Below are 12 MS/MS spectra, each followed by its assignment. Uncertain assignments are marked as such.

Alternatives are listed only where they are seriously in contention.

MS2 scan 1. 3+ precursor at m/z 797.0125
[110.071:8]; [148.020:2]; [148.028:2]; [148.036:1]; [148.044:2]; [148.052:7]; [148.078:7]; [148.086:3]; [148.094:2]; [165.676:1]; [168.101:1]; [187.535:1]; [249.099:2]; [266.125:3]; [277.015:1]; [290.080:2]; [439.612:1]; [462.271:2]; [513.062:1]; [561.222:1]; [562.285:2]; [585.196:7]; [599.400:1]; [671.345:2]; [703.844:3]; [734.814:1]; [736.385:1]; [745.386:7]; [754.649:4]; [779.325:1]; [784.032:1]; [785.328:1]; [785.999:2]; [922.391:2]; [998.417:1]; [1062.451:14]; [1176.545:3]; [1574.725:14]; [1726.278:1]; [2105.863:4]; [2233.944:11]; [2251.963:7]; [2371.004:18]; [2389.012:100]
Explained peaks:
562.29	y5
561.22	y10++
1062.45	y20++
2251.96	y21 +Q
266.13	b2 +HQ
2105.86	y20-H2O
2233.94	y21-H2O
249.10	b2-NH3
2389.01	precursor
110.07	imm H
Assignment: HQGVMVGMGQKDSYVGDEAQSK with a calcium ion in place of two protons (+37.947 Da) (unlocalised) - tentative

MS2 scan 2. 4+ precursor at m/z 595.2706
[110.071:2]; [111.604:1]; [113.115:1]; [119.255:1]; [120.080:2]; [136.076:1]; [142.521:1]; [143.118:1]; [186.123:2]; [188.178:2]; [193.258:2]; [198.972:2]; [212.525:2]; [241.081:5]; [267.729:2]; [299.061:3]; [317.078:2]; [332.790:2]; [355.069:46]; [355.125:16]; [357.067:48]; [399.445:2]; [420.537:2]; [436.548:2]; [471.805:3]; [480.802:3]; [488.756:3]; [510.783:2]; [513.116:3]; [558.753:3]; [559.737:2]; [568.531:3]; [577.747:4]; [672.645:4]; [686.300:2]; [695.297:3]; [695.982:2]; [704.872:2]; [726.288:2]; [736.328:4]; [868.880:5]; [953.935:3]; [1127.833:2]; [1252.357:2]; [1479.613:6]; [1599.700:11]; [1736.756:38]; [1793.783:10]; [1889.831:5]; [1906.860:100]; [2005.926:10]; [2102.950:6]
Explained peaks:
1599.70	y13
1736.76	y14 +H
868.88	y14++
1906.86	y16 +GL
953.94	y16++
2005.93	y17 +V
1889.83	y16-NH3
2102.95	y18-NH3
241.08	b2-H2O
355.13	b3-H2O
110.07	imm H
Assignment: EENVGLHQTLDQTLNELNC(+57.02)I and a calcium ion in place of two protons (+37.947 Da), position not fixed by the fragments - tentative

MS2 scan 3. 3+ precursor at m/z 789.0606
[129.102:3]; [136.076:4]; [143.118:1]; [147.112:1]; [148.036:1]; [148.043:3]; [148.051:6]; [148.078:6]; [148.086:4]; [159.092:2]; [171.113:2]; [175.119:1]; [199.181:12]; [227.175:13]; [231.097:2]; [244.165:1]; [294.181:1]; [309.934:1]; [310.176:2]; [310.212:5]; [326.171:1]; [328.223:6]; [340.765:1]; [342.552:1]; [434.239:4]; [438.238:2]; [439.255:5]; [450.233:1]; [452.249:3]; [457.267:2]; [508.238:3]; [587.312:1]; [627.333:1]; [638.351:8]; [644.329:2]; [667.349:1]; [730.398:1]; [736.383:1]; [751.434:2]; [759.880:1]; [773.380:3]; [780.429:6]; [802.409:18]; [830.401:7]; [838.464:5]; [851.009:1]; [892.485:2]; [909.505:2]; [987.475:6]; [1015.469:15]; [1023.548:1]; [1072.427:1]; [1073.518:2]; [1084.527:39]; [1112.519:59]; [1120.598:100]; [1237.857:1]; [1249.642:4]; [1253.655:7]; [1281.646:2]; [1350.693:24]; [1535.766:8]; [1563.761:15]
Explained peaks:
175.12	y1 +R
587.31	y5
1015.47	y9
508.24	y9++
1112.52	y10 +P
1563.76	y15
802.41	b7
450.23	b8++ +P
1253.66	b12
627.33	b12++
1350.69	b13 +P
667.35	b13-NH3++
773.38	b15-NH3++
294.18	int PPV
326.17	int EPV
452.25	int PPVGT
159.09	imm W
Assignment: KISSEAWPPVGTPPS(+27.99)SESEPVR - speculative; or KISSEAWPPVGTPPSS(+27.99)ESEPVR - speculative

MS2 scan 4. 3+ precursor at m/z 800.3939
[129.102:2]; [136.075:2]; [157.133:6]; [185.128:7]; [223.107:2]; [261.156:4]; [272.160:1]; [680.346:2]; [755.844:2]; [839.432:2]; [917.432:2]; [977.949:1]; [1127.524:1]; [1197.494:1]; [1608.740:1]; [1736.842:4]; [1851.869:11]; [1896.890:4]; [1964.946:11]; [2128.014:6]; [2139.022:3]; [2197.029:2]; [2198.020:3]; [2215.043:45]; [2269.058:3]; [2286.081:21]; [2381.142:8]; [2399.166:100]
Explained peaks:
261.16	y2 +NK
917.43	y8
1197.49	y10 +EE(+21.98)
1608.74	y14
1736.84	y15 +K
1851.87	y16 +D
1964.95	y17 +L
2128.01	y18 +Y
2215.04	y19 +S
2286.08	y20 +A
185.13	b2 +LA
272.16	b3 +S
1896.89	b17
2139.02	b19 +LE
129.10	y1-H2O
2197.03	y19-H2O
2198.02	y19-NH3
2269.06	y20-NH3
157.13	a2
2399.17	precursor
136.08	imm Y
Assignment: LASYLDKVQALEEANNDLENK + a sodium ion in place of a proton (+21.982 Da) (site open) - good

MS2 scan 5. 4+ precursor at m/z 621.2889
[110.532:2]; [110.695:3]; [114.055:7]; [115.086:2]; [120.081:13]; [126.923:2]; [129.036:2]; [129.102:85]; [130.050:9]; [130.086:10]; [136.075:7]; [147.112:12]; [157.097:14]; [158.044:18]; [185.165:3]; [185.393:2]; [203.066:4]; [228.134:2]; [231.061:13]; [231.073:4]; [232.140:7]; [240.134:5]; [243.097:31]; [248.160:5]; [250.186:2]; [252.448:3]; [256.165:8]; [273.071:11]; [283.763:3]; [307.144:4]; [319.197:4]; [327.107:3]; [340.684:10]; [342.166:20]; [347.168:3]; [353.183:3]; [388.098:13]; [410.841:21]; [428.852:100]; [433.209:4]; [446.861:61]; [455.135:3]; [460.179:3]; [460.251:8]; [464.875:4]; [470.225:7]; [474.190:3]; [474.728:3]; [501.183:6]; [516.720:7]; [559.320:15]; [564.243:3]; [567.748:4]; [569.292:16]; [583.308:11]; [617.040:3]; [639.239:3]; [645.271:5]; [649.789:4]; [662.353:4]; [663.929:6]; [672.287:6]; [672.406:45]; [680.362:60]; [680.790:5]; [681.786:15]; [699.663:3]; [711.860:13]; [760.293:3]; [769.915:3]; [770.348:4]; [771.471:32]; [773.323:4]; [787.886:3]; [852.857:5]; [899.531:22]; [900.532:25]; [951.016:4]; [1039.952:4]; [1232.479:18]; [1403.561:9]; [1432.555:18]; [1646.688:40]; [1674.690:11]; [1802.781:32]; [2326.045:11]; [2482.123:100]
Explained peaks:
147.11	y1 +K
248.16	y2 +T
319.20	y3 +A
583.31	y5 +TY
680.36	y6 +P
340.68	y6++
711.86	y13++
2326.05	y20
157.10	b2 +GV
1232.48	b11
1432.56	b13 +EA
1674.69	b15 +IE
1802.78	b16 +K
130.09	y1-NH3
662.35	y6-H2O
460.25	y8-H2O++
129.10	a2
1646.69	a15
2482.12	precursor
433.21	int FIGD
120.08	imm F
136.08	imm Y
Assignment: GVDDLDFFIGDEAIEKPTYATK + a calcium ion in place of two protons (+37.947 Da) (site open) - tentative

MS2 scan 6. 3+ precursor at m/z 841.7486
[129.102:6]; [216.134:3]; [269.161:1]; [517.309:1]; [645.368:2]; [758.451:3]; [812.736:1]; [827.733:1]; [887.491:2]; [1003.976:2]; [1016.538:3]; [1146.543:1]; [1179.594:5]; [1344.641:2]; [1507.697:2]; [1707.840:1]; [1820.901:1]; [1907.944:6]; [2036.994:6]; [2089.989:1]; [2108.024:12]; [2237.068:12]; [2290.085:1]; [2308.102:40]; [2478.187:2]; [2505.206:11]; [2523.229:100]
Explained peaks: none
Assignment: no peptide assigned

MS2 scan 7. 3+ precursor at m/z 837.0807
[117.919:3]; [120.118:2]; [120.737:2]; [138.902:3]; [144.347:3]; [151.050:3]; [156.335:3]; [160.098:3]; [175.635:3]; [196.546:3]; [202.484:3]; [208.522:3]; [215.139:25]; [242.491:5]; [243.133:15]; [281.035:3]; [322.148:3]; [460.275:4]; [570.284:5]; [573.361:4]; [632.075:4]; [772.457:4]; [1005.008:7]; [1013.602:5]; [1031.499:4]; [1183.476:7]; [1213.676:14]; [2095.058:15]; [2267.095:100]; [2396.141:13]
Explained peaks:
460.28	y4
573.36	y5 +I
772.46	y7 +AQ
1013.60	y9 +LQ
1213.68	y11 +AE
2095.06	y19
2267.10	y21 +GD
2396.14	y22 +E
243.13	b2 +LE
1183.48	b11
215.14	a2
Assignment: LEGDSTDLSDQIAELQAQIAELK, carrying a sodium ion in place of a proton (+21.982 Da) at an undetermined site - tentative

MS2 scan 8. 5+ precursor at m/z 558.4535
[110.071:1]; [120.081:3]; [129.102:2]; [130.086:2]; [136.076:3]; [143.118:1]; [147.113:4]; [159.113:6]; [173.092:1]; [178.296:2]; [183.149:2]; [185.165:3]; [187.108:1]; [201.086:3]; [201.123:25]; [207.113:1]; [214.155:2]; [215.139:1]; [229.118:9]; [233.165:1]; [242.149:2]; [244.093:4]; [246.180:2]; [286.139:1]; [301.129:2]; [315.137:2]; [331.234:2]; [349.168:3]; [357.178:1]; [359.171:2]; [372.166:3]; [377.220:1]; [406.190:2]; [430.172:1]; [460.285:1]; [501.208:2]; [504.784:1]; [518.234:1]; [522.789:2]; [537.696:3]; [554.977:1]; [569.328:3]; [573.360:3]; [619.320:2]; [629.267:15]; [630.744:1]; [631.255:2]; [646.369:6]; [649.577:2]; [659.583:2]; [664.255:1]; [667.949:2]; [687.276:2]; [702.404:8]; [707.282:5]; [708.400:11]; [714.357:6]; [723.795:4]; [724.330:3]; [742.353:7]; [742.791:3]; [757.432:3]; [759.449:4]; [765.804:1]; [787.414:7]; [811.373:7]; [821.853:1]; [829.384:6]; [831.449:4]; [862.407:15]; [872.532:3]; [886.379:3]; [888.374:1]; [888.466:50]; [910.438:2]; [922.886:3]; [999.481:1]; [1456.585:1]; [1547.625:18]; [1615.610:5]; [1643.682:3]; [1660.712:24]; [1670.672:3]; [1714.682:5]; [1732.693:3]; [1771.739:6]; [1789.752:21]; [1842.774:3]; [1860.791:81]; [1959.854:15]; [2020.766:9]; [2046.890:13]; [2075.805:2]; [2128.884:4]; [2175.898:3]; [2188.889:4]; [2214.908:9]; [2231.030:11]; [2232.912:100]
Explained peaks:
147.11	y1 +K
246.18	y2 +V
377.22	y3 +M
619.32	y5 +NQ
787.41	y7 +PA
631.26	y10++ +C(+57.02)FE(+37.95)
723.80	y12++ +NA
1547.63	y13 +T
1660.71	y14 +I
1789.75	y15 +E
1860.79	y16 +A
1959.85	y17 +V
2046.89	y18 +S
372.17	b3 +AYH
501.21	b4 +E
629.27	b5 +Q
315.14	b5++
742.35	b6 +L
829.38	b7 +S
999.48	b9 +VA
129.10	y1-H2O
130.09	y1-NH3
765.80	y13-NH3++
1643.68	y14-NH3
821.85	y14-H2O++
1771.74	y15-H2O
886.38	y15-H2O++
1842.77	y16-H2O
811.37	b7-H2O
406.19	b7-H2O++
910.44	b8-H2O
207.11	a2
714.36	a6
159.11	int SV-CO
173.09	int AE-CO
187.11	int SV
201.09	int AE
201.12	int LS
214.16	int QL-CO
215.14	int IT
242.15	int QL
301.13	int YH
430.17	int YHE
110.07	imm H
120.08	imm F
136.08	imm Y
Assignment: AYHEQLSVAEITNAC(+57.02)FEPANQMVK, carrying a calcium ion in place of two protons (+37.947 Da) at an undetermined site - good

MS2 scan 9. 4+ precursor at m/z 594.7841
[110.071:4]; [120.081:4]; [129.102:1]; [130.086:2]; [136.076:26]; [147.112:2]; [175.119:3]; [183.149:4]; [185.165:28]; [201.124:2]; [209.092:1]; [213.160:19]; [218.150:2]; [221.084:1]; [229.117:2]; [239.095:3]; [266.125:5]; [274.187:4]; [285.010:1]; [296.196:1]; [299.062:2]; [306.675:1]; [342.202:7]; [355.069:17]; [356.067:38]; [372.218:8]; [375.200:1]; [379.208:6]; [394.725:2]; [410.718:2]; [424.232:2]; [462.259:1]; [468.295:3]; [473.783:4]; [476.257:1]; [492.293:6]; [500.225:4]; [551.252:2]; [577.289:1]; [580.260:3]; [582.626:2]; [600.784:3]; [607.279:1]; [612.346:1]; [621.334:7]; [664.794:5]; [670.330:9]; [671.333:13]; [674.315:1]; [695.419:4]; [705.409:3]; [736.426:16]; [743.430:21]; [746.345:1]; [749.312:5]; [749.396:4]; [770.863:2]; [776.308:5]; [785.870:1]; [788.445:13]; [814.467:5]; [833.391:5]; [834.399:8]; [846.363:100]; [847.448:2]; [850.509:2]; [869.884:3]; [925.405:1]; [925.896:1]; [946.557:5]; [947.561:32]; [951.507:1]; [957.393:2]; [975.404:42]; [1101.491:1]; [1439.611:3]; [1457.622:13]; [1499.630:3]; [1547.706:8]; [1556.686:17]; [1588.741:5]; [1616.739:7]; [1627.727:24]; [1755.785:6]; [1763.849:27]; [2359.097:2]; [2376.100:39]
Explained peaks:
147.11	y1 +K
612.35	y5
306.68	y5++
607.28	y10++
664.79	y11++ +D
1457.62	y12 +E
1556.69	y13 +V
1627.73	y14 +A
1755.79	y15 +Q
266.13	b2 +HQ
379.21	b3 +I
492.29	b4 +L
621.33	b5 +E
749.40	b6 +Q
375.20	b6++
410.72	b7++ +A
129.10	y1-H2O
130.09	y1-NH3
1439.61	y12-H2O
869.88	y15-NH3++
2376.10	precursor
110.07	imm H
136.08	imm Y
Assignment: HQILEQAVEDYAETVHQLSK + a calcium ion in place of two protons (+37.947 Da) (site open) - good

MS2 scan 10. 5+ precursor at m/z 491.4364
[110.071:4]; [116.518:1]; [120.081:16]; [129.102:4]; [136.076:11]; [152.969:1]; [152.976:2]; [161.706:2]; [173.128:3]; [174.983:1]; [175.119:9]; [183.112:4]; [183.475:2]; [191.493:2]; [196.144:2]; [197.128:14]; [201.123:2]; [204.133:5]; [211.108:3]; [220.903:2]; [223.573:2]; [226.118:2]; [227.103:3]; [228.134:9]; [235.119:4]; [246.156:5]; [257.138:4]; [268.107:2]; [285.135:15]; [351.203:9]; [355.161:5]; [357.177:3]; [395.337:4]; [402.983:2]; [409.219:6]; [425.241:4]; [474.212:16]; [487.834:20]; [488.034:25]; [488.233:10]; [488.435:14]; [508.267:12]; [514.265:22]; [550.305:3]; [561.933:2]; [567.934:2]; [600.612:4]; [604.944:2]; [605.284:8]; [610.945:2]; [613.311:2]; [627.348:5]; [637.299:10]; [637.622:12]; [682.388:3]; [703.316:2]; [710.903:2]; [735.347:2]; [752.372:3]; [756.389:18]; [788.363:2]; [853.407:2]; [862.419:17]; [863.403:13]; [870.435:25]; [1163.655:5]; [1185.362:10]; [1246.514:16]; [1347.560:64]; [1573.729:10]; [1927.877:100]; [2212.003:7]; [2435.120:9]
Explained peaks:
175.12	y1 +R
246.16	y2 +A
409.22	y3 +Y
637.30	y5 +NN
1246.51	y11
1347.56	y12 +T
1573.73	y14 +LI
567.93	y15+++ +Q
610.95	y16+++ +E
1927.88	y17 +P
2212.00	y19 +FH
752.37	b6
508.27	b4-H2O
735.35	b6-NH3
862.42	b7-H2O
863.40	b7-NH3
487.83	precursor-H2O^5
488.03	precursor-NH3^5
227.10	int PE
235.12	int HP
257.14	int FH-CO
285.14	int FH
355.16	int PEQ
110.07	imm H
120.08	imm F
136.08	imm Y
488.23	precursor-NH3^5 isotope
488.44	precursor-NH3^5 2nd isotope
Assignment: QLFHPEQLITGKEDAANNYAR with a calcium ion in place of two protons (+37.947 Da) (unlocalised) - good

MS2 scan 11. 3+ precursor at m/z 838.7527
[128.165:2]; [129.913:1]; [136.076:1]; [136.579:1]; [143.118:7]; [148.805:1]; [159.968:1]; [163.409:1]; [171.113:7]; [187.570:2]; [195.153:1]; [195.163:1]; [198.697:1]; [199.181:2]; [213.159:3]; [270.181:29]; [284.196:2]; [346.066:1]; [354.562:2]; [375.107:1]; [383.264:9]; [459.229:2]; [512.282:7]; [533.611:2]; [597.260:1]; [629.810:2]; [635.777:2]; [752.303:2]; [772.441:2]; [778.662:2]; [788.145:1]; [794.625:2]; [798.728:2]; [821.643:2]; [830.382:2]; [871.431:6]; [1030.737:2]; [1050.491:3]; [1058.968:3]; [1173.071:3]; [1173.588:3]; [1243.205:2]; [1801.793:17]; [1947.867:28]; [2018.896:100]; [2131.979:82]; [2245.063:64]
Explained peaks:
512.28	y4
1947.87	y15
2018.90	y16 +A
2245.06	y18 +LI
171.11	b2 +GL
270.18	b3 +V
383.26	b4 +L
143.12	a2
213.16	int LV
136.08	imm Y
Assignment: GLVLIAFSQYLQQC(+57.02)PFDEHVK plus a sodium ion in place of a proton (+21.982 Da), site not determined - tentative

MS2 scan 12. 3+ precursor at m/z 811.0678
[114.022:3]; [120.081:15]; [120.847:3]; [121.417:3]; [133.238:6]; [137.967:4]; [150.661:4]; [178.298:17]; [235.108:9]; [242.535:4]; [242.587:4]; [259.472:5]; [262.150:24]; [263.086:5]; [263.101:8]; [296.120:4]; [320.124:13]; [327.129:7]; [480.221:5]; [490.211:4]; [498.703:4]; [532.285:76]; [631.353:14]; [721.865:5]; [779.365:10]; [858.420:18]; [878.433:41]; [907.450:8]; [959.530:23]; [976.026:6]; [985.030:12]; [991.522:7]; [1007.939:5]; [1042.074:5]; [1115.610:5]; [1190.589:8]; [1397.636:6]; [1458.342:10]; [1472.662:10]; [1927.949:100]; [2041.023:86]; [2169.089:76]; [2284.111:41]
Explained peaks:
532.29	y4
631.35	y5 +V
959.53	y8 +TNL
907.45	y15++
1927.95	y16 +N
2041.02	y17 +L
2169.09	y19 +GA
2284.11	y20 +D
263.10	b2 +FD
320.12	b3 +G
1472.66	b13
235.11	a2
120.08	imm F
Assignment: FDGALNVDLTEFQTNLVPYPR with a sodium ion in place of a proton (+21.982 Da); the site is not settled - tentative

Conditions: The sample comes from Homo sapiens. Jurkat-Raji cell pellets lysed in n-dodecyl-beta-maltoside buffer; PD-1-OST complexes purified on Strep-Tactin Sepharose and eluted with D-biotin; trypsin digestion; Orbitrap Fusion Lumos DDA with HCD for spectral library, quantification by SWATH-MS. enzyme=trypsin. The mass spectrometer was Orbitrap Fusion Lumos. Peaks come from MaxQuant's processed lists, in which most multiply charged fragments are given as 1+.